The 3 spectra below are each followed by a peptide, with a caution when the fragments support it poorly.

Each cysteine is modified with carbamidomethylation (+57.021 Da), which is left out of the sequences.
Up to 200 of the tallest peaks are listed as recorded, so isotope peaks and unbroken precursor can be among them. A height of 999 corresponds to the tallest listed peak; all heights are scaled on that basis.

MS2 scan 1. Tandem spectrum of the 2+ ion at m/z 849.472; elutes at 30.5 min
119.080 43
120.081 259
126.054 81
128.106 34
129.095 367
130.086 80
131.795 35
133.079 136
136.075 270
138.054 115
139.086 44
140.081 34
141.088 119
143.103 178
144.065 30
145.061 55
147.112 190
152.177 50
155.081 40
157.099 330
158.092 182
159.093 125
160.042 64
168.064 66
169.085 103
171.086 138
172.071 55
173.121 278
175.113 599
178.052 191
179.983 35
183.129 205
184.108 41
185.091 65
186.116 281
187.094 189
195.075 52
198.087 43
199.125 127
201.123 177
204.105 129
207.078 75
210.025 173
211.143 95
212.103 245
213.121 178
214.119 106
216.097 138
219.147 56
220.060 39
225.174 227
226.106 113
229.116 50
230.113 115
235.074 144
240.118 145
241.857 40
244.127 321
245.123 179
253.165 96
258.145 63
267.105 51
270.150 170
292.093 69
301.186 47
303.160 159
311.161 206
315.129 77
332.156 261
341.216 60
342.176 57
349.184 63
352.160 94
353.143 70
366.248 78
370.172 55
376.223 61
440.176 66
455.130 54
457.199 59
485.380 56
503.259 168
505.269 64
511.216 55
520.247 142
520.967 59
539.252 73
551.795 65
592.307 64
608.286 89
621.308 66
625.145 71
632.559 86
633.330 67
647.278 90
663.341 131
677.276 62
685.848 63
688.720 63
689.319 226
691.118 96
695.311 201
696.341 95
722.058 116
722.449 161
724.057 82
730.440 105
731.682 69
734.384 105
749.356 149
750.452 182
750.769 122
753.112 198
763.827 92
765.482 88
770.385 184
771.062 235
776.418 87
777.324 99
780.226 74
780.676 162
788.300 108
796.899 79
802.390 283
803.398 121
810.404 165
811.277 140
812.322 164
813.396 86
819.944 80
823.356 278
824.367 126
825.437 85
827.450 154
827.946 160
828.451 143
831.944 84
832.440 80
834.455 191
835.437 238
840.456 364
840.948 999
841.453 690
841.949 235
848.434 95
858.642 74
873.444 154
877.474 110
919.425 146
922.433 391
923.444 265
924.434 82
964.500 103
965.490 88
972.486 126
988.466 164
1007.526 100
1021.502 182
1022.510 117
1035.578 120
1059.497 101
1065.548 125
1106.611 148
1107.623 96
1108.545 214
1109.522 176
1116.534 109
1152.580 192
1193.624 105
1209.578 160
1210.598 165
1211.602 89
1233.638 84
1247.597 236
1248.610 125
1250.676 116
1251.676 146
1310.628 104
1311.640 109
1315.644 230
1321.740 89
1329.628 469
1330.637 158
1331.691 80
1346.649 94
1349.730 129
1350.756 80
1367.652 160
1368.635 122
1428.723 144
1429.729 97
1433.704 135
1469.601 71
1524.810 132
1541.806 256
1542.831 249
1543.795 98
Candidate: RIIYFQDEGSLTKK
Confidence: secure, 98%
Also possible: nothing close
Molecular formula: C77H124N20O23; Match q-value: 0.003
Ions assigned: 120.08 [Imm-F], 130.09 [y1-NH3], 136.08 [Imm-Y], 147.11 [y1], 253.17 [b2-NH3], 366.25 [b3-NH3], 503.26 [y9^2+], 840.46 [prec-H2O^2+], 840.95 [prec-NH3^2+], 841.45 [prec-NH3^2+ isotope], 841.95 [prec-NH3^2+ 2nd isotope], 1152.58 [y10], 1209.58 [b10], 1315.64 [y11], 1428.72 [y12], 1429.73 [y12 isotope], 1541.81 [y13]

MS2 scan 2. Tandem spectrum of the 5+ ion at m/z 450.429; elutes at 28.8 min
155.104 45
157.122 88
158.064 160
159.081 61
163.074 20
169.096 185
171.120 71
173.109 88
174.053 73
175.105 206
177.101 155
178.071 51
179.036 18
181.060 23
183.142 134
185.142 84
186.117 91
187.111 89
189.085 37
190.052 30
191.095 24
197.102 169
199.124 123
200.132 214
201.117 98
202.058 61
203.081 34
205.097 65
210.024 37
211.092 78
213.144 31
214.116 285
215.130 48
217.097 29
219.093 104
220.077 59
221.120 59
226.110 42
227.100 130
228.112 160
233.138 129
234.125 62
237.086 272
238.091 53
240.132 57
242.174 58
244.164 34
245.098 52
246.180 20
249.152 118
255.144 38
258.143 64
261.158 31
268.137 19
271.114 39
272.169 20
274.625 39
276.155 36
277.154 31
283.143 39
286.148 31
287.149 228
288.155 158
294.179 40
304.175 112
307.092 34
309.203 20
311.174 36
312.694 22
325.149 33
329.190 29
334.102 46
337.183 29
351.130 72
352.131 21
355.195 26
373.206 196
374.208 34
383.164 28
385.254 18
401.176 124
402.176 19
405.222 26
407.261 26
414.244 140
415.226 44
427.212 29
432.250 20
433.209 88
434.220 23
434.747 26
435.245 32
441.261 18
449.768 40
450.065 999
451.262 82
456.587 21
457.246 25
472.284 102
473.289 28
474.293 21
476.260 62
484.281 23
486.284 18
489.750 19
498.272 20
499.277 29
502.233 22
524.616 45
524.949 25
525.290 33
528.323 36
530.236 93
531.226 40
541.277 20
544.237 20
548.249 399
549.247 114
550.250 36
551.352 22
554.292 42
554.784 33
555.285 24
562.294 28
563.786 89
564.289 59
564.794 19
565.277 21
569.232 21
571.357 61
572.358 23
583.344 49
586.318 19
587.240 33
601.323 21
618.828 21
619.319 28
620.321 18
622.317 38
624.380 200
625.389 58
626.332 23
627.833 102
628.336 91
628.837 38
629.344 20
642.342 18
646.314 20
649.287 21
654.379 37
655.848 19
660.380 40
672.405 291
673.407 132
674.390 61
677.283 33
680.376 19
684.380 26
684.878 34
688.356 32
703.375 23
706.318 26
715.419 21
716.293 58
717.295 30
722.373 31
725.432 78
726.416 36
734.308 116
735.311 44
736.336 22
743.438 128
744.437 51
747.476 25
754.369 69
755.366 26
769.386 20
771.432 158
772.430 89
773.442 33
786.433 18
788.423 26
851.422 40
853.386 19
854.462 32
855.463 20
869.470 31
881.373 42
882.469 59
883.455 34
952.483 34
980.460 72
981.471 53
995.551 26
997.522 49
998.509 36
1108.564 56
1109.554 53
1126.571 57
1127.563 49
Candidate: FREDEGFIKEEERPLPEK
Confidence: secure, 99%
Also possible: nothing close
Molecular formula: C100H154N26O33; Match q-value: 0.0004; Source protein: Potassium voltage-gated channel subfamily A member 1 (Kcna1, P16388); Protein's organism: Mus musculus
Ions assigned: 258.14 [y2-H2O], 274.63 [b4^2+], 276.16 [y2], 287.15 [b2-NH3], 304.18 [b2], 355.20 [y3-H2O], 373.21 [y3], 374.21 [y3 isotope], 383.16 [int. RED-H2O], 401.18 [int. RED], 402.18 [int. RED isotope], 405.22 [a3], 434.75 [y7^2+], 456.59 [y11^3+], 486.28 [y4], 524.62 [y13^3+], 524.95 [y13^3+ isotope], 530.24 [b4-H2O], 548.25 [b4], 554.78 [y9-H2O^2+], 555.29 [y9-H2O^2+ isotope], 563.79 [y9^2+], 564.29 [y9^2+ isotope], 564.79 [y9^2+ 2nd isotope], 583.34 [y5], 618.83 [y10-H2O^2+], 619.32 [y10-NH3^2+], 627.83 [y10^2+], 628.34 [y10^2+ isotope], 628.84 [y10^2+ 2nd isotope], 629.34 [y10^2+ 3rd isotope], 649.29 [a5], 677.28 [b5], 684.38 [y11^2+], 684.88 [y11^2+ isotope], 716.29 [b6-H2O], 717.30 [b6-H2O isotope], 734.31 [b6], 735.31 [b6 isotope], 881.37 [b7], 997.52 [y8], 1108.56 [y9-H2O], 1109.55 [y9-NH3], 1126.57 [y9]

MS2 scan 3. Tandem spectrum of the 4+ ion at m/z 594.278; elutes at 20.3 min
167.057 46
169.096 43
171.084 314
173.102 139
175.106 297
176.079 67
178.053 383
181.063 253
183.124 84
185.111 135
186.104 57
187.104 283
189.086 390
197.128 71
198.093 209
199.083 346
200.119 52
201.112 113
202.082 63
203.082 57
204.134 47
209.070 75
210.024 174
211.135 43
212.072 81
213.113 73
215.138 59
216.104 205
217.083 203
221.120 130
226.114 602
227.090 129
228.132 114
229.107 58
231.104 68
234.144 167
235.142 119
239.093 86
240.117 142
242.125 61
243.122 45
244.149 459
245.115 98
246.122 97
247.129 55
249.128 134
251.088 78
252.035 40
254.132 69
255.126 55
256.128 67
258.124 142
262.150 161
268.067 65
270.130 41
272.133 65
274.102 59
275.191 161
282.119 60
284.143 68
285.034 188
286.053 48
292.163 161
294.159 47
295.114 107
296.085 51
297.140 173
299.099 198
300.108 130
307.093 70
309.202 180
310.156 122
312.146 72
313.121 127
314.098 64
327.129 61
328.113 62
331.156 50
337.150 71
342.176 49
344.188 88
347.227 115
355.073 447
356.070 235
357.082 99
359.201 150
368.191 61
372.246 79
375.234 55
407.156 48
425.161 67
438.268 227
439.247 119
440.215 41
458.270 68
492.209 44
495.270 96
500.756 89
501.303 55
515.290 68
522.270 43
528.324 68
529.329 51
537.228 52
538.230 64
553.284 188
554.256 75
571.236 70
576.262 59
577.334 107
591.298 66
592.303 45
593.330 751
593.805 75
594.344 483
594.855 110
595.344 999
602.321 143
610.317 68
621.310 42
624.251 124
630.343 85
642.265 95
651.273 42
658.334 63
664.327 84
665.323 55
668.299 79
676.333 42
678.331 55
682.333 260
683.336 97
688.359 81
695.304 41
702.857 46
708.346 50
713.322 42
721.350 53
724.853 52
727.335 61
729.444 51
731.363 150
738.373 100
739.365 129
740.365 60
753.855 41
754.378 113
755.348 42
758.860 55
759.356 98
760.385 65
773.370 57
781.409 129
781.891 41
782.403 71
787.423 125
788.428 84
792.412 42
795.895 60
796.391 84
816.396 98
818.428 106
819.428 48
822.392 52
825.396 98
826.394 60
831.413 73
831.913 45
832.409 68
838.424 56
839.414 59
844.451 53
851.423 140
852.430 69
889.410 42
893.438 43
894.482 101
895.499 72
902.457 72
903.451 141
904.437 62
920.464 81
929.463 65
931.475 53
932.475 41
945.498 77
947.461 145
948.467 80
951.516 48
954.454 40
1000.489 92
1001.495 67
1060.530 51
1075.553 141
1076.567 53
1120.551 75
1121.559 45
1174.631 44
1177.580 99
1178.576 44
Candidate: ESEPQAAADATEVKESTEEKPK
Confidence: favoured, 70%
Also possible: none of these (outside chance, 30%)
Ions assigned: 189.09 [a2], 217.08 [b2], 328.11 [b3-H2O], 425.16 [b4-H2O], 501.30 [y4], 571.24 [b5], 624.25 [b6-H2O], 630.34 [y5], 642.27 [b6], 695.30 [b7-H2O], 702.86 [y12^2+], 738.37 [y13^2+], 795.90 [y14^2+], 796.39 [y14^2+ isotope], 818.43 [y7], 819.43 [y7 isotope], 822.39 [y15-H2O^2+], 831.41 [y15^2+], 831.91 [y15^2+ isotope], 832.41 [y15^2+ 2nd isotope], 893.44 [y17-H2O^2+], 902.46 [y17^2+], 929.46 [y8-H2O], 947.46 [y8], 948.47 [y8 isotope], 1075.55 [y9], 1174.63 [y10]

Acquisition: Biological source: Mus musculus. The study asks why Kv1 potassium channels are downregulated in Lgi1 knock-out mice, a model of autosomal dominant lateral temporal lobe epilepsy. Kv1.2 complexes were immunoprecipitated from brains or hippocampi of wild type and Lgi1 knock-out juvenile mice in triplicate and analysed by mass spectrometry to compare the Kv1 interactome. The peptides result from digestion with trypsin. The data come from Q Exactive.